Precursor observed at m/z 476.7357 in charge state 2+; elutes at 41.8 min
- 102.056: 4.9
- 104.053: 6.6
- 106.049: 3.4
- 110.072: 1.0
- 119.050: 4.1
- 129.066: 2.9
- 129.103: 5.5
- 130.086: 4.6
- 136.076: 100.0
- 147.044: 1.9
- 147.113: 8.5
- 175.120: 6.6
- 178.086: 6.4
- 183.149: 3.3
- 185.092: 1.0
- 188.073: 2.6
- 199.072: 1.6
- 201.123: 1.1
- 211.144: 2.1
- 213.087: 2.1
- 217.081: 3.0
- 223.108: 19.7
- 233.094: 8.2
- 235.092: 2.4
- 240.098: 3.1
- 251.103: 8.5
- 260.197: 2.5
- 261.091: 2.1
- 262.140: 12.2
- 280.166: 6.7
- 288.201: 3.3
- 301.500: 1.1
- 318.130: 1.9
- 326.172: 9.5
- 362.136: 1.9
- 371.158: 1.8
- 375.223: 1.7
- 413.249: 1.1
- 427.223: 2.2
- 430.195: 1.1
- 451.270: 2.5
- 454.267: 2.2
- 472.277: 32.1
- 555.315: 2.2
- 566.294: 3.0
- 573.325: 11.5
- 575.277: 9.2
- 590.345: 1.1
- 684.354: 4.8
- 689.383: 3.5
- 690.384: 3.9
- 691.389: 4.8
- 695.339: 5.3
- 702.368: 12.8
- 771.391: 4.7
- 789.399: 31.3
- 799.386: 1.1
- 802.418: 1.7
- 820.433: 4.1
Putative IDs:
1. YSETPIDK [firm, 99%]
Modified residues: none | Molecular formula: C42H65N9O16 | Error: +2.0 ppm | Stretches of unproven order: none
Annotated peaks: 102.056 = immonium E | 129.103 = y1-H2O | 130.086 = y1-NH3 | 136.076 = immonium Y | 147.113 = y1 | 183.149 = internal PI-CO | 199.072 = internal SE-H2O | 211.144 = internal PI | 217.081 = internal SE | 223.108 = a2 | 233.094 = b2-H2O | 251.103 = b2 | 262.140 = y2 | 318.130 = internal SET | 326.172 = internal PID | 362.136 = b3-H2O | 375.223 = y3 | 454.267 = y4-H2O | 472.277 = y4 | 555.315 = y5-H2O | 573.325 = y5 | 684.354 = y6-H2O | 702.368 = y6 | 771.391 = y7-H2O | 789.399 = y7

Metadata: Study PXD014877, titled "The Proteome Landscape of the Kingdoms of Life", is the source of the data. The sample: organism: Gallus gallus; fraction: high-pH fraction 7. Digestion was done with trypsin. Mass spectrometer Q Exactive, fragmentation HCD.